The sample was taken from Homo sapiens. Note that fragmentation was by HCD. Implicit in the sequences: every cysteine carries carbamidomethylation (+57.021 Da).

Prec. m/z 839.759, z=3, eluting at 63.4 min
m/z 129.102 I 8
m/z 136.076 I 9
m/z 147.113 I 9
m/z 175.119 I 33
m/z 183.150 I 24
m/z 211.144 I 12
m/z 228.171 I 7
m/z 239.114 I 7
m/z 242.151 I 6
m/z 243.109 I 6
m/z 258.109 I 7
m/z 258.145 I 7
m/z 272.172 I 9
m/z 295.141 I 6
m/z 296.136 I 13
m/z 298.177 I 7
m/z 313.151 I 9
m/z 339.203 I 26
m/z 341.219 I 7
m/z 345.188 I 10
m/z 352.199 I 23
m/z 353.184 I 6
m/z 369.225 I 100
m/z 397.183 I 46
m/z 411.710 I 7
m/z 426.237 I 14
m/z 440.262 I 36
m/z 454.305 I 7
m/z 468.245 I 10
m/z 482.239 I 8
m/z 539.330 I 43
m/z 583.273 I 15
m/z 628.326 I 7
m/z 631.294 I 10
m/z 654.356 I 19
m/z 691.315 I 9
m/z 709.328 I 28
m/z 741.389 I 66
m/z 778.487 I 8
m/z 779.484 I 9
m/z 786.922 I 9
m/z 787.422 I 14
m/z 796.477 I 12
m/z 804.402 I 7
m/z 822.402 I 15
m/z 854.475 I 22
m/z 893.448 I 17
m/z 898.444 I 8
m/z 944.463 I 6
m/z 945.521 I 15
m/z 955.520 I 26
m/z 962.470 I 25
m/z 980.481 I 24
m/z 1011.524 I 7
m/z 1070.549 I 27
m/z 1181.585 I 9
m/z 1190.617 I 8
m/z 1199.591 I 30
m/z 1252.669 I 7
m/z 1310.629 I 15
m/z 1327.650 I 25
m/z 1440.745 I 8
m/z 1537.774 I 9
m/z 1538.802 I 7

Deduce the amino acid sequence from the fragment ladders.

Precursor at m/z 839.759 and 3+, hence neutral mass 2516.255 Da.

y series, read from the C-terminus, starting from water plus a proton (19.018):
y1 175.119: +156.101 = R
y2 272.172: +97.053 = P
y3 369.225: +97.053 = P
y4 440.262: +71.037 = A
y5 539.330: +99.068 = V
y6 654.356: +115.026 = D
y7 741.389: +87.033 = S
y8 854.475: +113.086 = L/I
y9 955.520: +101.045 = T
y10 1070.549: +115.029 = D
y11 1199.591: +129.042 = E
y12 1327.650: +128.059 = Q
y13 1440.745: +113.095 = L/I
Final y -> MH+: 1076.52 = a gap (residues unknown)

b-ion series, N-terminus onward, starting at 1.007 (a proton):
b ion 296.136: +295.129 = a gap (residues unknown)
b ion 397.183: +101.047 = T
b ion 709.328: +312.145 = a gap (residues unknown)
b ion 893.448: +184.120 = maybe A + L/I; order not shown
b ion 980.481: +87.033 = S
b ion 1190.617: +210.136 = maybe L/I + P; order not shown

Between the cleavages of b 980.481 and y 1440.745, by the precursor mass: 97.04 = P

What the steps support is [295.129 Da]T[312.145 Da][184.120 Da]SPLQEDTLSDVAPPR; they leave the rest open. Leu and Ile weigh the same, so both are written L.

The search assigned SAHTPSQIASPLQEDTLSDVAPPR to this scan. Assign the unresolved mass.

295.129 Da is SAH, whose residues add up to 295.128.
312.145 Da is PSQ, whose residues add up to 312.143.
184.120 Da is IA, whose residues add up to 184.121.
Whole peptide: calculated 2516.251 Da, measured 2516.255.

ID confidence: 99%
Peak identities:
175.119  y1 +R
272.172  y2 +P
369.225  y3 +P
440.262  y4 +A
539.330  y5 +V
654.356  y6 +D
741.389  y7 +S
854.475  y8 +L
955.520  y9 +T
1070.549  y10 +D
1199.591  y11 +E
1327.650  y12 +Q
1440.745  y13 +L
1537.774  y14 +P
296.136  b3 +SAH
397.183  b4 +T
709.328  b7 +PSQ
411.710  b8++ +I
893.448  b9 +A
980.481  b10 +S
1190.617  b12 +PL
352.199  y3-NH3
1181.585  y11-H2O
1310.629  y12-NH3
691.315  b7-H2O
804.402  b8-H2O
962.470  b10-H2O
183.150  int PL-CO
211.144  int PL
239.114  int HT
242.151  int QI
258.109  int QE
295.141  int PSQ-H2O
298.177  int SPL
313.151  int PSQ
339.203  int PLQ
426.237  int PSQI
468.245  int PLQE
583.273  int PLQED